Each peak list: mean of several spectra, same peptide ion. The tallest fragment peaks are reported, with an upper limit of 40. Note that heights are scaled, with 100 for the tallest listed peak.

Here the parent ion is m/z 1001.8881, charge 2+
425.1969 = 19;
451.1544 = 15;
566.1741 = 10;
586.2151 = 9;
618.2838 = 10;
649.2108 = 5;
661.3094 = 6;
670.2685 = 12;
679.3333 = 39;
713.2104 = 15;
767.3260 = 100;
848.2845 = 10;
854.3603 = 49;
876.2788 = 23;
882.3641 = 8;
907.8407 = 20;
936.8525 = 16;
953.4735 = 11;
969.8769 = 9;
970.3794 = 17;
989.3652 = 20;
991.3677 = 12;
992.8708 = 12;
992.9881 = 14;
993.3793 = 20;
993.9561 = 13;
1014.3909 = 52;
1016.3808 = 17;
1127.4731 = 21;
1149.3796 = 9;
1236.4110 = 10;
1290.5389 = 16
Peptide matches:
* MGFDDM(ox)YLC(cam)SPGGMYDK (0.99)
Modifications: oxidation on M6 and carbamidomethylation on C9
Formula: C85H123N19O29S4
Theoretical neutral mass: 2001.7617 Da
Peak annotations: 425.1969: y3; 451.1544: b4; 566.1741: b5; 649.2108: b6-CH4SO; 670.2685: y6; 713.2104: b6; 767.3260: y7; 848.2845: a7; 854.3603: y8; 876.2788: b7; 907.8407: y15²⁺; 969.8769: precursor-CH4SO²⁺; 970.3794: precursor-CH4SO²⁺ 13C; 989.3652: b8; 992.8708: precursor-H2O²⁺; 993.3793: precursor-NH3²⁺; 1014.3909: y9; 1127.4731: y10; 1149.3796: b9; 1236.4110: b10; 1290.5389: y11

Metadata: The sample was obtained from Zea mays. Method used for fragmentation: CID.